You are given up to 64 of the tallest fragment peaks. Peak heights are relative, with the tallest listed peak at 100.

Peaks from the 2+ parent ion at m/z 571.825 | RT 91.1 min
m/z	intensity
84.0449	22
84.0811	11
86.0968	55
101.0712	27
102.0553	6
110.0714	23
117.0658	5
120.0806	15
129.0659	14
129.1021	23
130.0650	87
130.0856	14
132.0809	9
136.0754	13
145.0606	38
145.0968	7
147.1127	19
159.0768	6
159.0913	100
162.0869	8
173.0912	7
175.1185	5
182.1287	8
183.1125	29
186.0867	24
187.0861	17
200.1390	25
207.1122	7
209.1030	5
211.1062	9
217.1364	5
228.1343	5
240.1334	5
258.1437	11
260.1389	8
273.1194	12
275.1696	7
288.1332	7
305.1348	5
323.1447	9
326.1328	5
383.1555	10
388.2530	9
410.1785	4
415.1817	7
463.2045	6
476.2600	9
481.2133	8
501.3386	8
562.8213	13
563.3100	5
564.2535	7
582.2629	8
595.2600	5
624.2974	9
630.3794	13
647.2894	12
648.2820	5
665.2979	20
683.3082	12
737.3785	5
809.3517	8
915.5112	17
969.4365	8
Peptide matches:
1) QVDGLEILQK	very strong
Molecular formula: C50H87N13O17
Share of listed intensity explained: 36%
Bonds covered: 6 of 9
Fragment assignments:
mz,ion
84.0449,E-H2O immonium
84.0811,K-NH3 immonium
86.0968,L/I immonium
101.0712,a_1
102.0553,E immonium
129.1021,y_1-H2O
130.0856,y_1-NH3
147.1127,y_1
200.1390,a_2
211.1062,b_2-NH3
228.1343,b_2
258.1437,y_2-NH3
275.1696,y_2
326.1328,b_3-NH3
383.1555,b_4-NH3
388.2530,y_3
415.1817,internal DGLE
501.3386,y_4
562.8213,precursor-H2O++
563.3100,precursor-NH3++
624.2974,b_6-H2O
630.3794,y_5
737.3785,b_7-H2O
915.5112,y_8

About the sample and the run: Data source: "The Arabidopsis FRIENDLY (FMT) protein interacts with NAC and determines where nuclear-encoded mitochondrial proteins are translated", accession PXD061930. Material from Arabidopsis thaliana was analysed. The sample: material: seedlings; time: 8 days growth, 6 h biotin labelling; medium: liquid medium; extract: streptavidin-purified biotinylated proteins, on-bead trypsin digest. The digest was prepared with trypsin. Mass spectrometer: Q Exactive Plus.